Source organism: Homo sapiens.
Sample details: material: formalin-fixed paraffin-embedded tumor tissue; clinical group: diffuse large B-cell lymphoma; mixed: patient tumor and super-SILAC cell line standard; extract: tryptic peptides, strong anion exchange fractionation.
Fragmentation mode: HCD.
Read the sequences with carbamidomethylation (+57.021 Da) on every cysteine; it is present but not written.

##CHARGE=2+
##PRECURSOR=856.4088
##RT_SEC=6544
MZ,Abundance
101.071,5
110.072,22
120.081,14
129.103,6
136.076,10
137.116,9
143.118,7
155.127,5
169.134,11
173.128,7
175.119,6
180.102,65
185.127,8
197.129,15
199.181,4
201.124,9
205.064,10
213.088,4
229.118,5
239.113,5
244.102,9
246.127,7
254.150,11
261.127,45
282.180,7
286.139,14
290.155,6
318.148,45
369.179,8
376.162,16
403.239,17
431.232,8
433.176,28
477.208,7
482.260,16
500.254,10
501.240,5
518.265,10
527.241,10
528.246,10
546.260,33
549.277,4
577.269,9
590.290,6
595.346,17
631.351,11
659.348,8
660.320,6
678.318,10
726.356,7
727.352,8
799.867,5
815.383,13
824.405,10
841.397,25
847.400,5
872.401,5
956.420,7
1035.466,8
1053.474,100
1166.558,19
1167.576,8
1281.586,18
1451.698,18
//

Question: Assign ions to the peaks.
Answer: {"immonium H": 110.072, "immonium Y": 136.076, "b2-CH4SO": 197.129, "internal LD-CO": 201.124, "internal M[Oxidation]G": 205.064, "internal PD": 213.088, "internal LD": 229.118, "internal TH": 239.113, "b3-CH4SO": 254.150, "b2": 261.127, "internal GLD": 286.139, "a3": 290.155, "b3": 318.148, "y3": 376.162, "a4": 403.239, "b4": 431.232, "internal M[Oxidation]GLD": 433.176, "y4": 477.208, "b5-CH4SO": 482.260, "a5": 518.265, "y10^2": 527.241, "b5-H2O": 528.246, "b5": 546.260, "internal PDGGHL": 577.269, "y5": 590.290, "b6-CH4SO": 595.346, "a6": 631.351, "b6": 659.348, "y14^2": 726.356, "y6": 727.352, "y15^2": 799.867, "precursor-CH4SO^2": 824.405, "y8": 841.397, "precursor-H2O^2": 847.400, "y9": 956.420, "y10-H2O": 1035.466, "y10": 1053.474, "y11": 1166.558, "y12": 1281.586, "y14": 1451.698}

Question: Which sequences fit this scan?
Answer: IM[Oxidation]GLDLPDGGHLTHGY (99%)